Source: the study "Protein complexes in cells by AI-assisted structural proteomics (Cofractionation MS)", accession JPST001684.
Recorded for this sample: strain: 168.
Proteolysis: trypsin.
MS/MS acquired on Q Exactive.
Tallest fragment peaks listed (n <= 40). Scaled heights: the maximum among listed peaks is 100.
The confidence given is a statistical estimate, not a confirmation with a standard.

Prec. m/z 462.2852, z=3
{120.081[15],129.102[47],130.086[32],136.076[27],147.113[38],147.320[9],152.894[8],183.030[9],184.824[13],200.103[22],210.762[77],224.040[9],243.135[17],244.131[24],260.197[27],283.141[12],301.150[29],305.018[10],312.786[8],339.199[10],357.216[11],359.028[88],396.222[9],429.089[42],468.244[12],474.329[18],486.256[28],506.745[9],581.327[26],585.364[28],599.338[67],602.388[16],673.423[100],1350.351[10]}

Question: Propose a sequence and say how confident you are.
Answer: DKLELIAQTLLK [0.99]

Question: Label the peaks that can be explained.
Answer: y1-H2O = 129.10, y1-NH3 = 130.09, y1 = 147.11, AQ internal = 200.10, LE internal = 243.14, b2 = 244.13, y2 = 260.20, AQT-H2O internal = 283.14, AQT internal = 301.15, b3-H2O = 339.20, b3 = 357.22, b4-H2O = 468.24, y4 = 474.33, b4 = 486.26, b5-H2O = 581.33, y5-NH3 = 585.36, b5 = 599.34, y5 = 602.39, y6 = 673.42

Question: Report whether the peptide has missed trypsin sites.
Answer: 1, after K2.

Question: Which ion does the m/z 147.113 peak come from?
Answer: Ion: y1. m/z: 147.113. Corresponds to the last residue (K), charge 1+.

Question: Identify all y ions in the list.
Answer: y1, y2, y4, y5 and y6.